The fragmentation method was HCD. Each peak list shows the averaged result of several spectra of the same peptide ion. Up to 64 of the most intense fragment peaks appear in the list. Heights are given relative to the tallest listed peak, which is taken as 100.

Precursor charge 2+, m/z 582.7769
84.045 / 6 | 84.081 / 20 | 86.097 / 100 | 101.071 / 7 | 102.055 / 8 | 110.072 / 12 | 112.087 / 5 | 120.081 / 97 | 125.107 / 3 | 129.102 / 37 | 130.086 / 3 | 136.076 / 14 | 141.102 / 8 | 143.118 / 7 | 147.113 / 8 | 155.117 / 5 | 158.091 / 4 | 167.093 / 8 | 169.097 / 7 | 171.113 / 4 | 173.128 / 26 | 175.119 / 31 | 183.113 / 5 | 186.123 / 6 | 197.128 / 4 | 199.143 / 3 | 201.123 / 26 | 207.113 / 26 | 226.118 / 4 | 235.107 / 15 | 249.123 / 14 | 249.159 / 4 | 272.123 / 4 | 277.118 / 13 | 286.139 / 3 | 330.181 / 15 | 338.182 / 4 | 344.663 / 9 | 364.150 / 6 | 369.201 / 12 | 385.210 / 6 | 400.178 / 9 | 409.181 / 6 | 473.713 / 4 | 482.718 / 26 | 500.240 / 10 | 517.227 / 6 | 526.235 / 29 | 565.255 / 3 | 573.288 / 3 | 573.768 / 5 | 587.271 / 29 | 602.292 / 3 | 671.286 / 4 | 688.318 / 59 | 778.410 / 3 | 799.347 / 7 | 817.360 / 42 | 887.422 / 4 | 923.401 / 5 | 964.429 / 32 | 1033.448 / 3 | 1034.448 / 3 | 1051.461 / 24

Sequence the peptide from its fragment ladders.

The precursor ion at m/z 582.7769 carries charge 2+, so its neutral mass is 1163.539 Da.

y series, read from the C-terminus, beginning at water plus a proton (19.018):
y1 175.119: +156.101 = R
y(n) 369.201: +194.082 = a gap that fits G + H (order open)
y(n) 500.240: +131.039 = M
y(n) 587.271: +87.031 = S
y(n) 688.318: +101.047 = T
y(n) 817.360: +129.042 = E
y(n) 964.429: +147.069 = F
y(n) 1051.461: +87.032 = S
Mass difference, last y ion to MH+: 113.09 = L/I

These singly charged ions give only part of the sequence: LSFETSM[194.082]R. L is written for L/I.

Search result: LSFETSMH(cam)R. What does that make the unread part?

194.082: H(cam), 194.080 by calculation
Its calculated mass is 1163.539 Da, and the precursor gives 1163.539.

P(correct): 0.95
Other candidates: LSFETSM(cam)HR, 0.05
Annotated peaks, taking the likeliest candidate: 175.119 is y1 +R | 369.201 is y2 +H(cam) | 500.240 is y3 +M | 587.271 is y4 +S | 688.318 is y5 +T | 344.663 is y5^2 | 817.360 is y6 +E | 409.181 is y6^2 | 964.429 is y7 +F | 482.718 is y7^2 | 1051.461 is y8 +S | 526.235 is y8^2 | 201.123 is b2 +LS | 158.091 is y1-NH3 | 671.286 is y5-NH3 | 799.347 is y6-H2O | 400.178 is y6-H2O^2 | 473.713 is y7-H2O^2 | 1033.448 is y8-H2O | 517.227 is y8-H2O^2 | 183.113 is b2-H2O | 330.181 is b3-H2O | 173.128 is a2 | 573.768 is precursor-H2O^2 | 207.113 is internal SF-CO | 235.107 is internal SF | 249.123 is internal FE-CO | 277.118 is internal FE | 364.150 is internal SFE | 84.045 is imm E-H2O | 86.097 is imm L/I | 102.055 is imm E | 110.072 is imm H | 112.087 is imm R-NH3 | 120.081 is imm F | 1034.448 is y8-H2O isotope